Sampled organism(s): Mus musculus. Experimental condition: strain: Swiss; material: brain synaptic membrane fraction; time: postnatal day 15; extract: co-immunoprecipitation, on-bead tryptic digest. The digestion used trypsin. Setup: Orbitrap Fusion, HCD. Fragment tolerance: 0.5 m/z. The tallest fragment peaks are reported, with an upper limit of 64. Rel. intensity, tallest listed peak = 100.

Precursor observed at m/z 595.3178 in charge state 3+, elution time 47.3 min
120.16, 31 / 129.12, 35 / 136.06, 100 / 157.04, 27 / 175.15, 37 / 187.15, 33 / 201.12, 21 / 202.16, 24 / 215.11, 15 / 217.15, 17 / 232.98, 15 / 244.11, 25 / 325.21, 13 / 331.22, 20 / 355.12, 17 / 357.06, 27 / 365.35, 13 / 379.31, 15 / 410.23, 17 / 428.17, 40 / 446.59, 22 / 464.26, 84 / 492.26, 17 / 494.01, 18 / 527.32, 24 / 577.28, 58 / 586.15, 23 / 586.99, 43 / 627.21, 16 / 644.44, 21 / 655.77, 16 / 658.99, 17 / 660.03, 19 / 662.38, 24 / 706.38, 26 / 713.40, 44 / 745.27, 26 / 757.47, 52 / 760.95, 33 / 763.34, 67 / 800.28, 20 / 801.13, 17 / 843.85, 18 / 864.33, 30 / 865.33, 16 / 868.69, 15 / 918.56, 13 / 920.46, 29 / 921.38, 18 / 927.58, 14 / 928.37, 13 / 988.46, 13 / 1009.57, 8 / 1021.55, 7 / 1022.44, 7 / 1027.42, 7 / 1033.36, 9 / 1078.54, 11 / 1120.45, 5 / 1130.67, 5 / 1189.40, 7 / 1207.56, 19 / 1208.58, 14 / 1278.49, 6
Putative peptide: SPFRVGLYTGEISTTR
ID confidence: 0.99
Mods: none
Formula: C79H126N22O25
Calculated monoisotopic mass: 1782.9264 Da
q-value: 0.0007
Ions assigned:
mz,ion
120.16,imm F
136.06,imm Y
157.04,a2+ or y1-H2O+
175.15,y1+
379.31,b7++
464.26,y4+
577.28,y5+
627.21,b6-NH3+
644.44,b6+
706.38,y6+
745.27,y7-H2O+
757.47,b7+
763.34,y7+
800.28,y14++
864.33,y8+
865.33,y8+ iso1
920.46,b8+
921.38,b8+ iso1
1021.55,b9+
1027.42,y9+
1078.54,b10+
1189.40,b11-H2O+
1207.56,b11+
1208.58,b11+ iso1
1278.49,y12-H2O+